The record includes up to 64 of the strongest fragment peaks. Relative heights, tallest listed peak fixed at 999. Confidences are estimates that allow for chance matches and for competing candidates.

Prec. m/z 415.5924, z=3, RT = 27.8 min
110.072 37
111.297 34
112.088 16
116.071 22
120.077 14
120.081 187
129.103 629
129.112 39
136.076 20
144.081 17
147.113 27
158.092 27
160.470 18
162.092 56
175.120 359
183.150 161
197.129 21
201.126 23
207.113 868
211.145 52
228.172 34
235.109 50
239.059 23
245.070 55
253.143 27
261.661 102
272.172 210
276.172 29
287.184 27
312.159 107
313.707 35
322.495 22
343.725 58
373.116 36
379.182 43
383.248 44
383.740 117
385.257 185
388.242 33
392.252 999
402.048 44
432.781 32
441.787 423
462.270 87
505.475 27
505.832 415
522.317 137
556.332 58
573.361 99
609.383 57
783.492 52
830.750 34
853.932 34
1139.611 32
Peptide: SFKVPLGKGRR
Confidence in the match: 0.99
PTMs: none | Elemental formula: C56H97N19O13 | Mass error: +3.2 ppm | Explained intensity: 66% | Bond coverage: 7 of 10 | From protein: Abasic site processing protein HMCES (HMCES, Q96FZ2) | Protein positions: 107-117 | Protein's organism: Homo sapiens | Observed mass: 1243.755 Da | Stretches of unproven order: S1-F2, G7-K8, G9-R10
Annotation: y7(2+) = 392.252 | a2 = 207.113 | y8(2+) = 441.787 | y9(2+) = 505.832 | y1 = 175.120 | imm(F) = 120.081 | internal PL-28 = 183.150 | y7-17(2+) = 383.740 | y5 = 573.361 | b4 = 462.270 | y6(2+) = 343.725 | y5-17 = 556.332 | internal PLGKGR = 609.383 | y7 = 783.492 | internal PL = 211.145 | b2 = 235.109 | internal KV = 228.172 | y3 = 388.242 | internal FK = 276.172 | y1-17 = 158.092 | y5(2+) = 287.184 | internal VP = 197.129 | imm(R-17) = 112.088

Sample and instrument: The specimen is from Homo sapiens. Digestion protease: trypsin. The fragmentation method was HCD.